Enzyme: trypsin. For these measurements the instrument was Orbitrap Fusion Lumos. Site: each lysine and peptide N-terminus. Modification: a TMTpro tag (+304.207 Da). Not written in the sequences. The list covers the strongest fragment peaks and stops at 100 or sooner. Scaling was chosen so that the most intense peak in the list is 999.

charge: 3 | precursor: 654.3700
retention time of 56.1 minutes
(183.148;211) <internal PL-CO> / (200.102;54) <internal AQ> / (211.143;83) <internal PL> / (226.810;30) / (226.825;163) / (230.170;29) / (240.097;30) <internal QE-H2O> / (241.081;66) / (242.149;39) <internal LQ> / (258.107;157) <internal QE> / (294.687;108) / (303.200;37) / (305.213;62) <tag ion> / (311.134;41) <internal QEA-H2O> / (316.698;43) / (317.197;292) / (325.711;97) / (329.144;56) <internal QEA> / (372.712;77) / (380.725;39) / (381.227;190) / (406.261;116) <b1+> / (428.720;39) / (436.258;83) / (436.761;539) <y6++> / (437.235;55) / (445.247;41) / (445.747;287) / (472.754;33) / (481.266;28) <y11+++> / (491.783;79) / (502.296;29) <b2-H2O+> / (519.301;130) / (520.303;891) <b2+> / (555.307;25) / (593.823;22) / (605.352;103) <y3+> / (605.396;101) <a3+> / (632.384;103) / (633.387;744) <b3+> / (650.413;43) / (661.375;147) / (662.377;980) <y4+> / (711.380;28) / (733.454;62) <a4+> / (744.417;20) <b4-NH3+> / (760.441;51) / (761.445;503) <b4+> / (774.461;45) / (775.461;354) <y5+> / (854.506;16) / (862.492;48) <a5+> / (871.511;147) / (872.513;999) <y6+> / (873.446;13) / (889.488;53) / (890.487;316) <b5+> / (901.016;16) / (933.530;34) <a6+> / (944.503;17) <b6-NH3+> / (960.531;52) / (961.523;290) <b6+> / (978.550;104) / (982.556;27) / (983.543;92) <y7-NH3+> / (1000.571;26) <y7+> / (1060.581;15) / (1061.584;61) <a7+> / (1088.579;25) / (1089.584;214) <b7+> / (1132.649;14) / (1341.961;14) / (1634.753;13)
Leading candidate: TNLQEAQPLGN(-nh3)GK
Posterior probability: 0.70
Alternative assignments: other (prob. 0.30)